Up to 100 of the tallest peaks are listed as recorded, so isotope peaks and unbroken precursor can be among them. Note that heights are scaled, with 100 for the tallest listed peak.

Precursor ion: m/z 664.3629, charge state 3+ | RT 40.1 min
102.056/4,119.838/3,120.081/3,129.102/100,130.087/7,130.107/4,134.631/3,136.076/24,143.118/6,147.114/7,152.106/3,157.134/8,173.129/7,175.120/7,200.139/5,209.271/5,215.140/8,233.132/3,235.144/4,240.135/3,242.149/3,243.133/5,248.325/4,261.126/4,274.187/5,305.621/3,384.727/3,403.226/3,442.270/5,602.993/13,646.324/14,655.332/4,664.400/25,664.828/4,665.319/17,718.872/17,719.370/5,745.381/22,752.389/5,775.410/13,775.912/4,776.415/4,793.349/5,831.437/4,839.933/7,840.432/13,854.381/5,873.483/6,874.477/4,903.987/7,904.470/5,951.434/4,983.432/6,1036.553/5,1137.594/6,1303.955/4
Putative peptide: LAKELGLETYKVNEVER [99%]
Elemental formula: C88H147N23O29
Calculated monoisotopic mass: 1990.0735 Da
Precursor mass error: -3.3 ppm
Explained intensity: 40%
Backbone bonds with an ion: 11 of 16
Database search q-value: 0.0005
Taxon: Homo sapiens
Neutral mass: 1990.067 Da
Order not fixed by the main ion series: L1-A2, G6-E8, N13-E14, V15-E16
Assignments: imm(E) 102.056, imm(Y) 136.076, a2 157.134, y1 175.120, y3 403.226, b4 442.270, y15^3 602.993, y5 646.324, y12^2 718.872, y12^2 isotope 719.370, y6 745.381, y13^2 775.410, y13^2 isotope 775.912, y13^2 2nd isotope 776.415, y14-17^2 831.437, y14^2 839.933, y14^2 isotope 840.432, y7 873.483, y15^2 903.987, y8 1036.553, y9 1137.594

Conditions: Source species: Homo sapiens. Recorded for this sample: run type: fraction series; material: kidney cortex biopsy, pooled; fraction: gel slice 12. Enzyme used for proteolysis: trypsin. What were the spectra measured on? Q Exactive HF.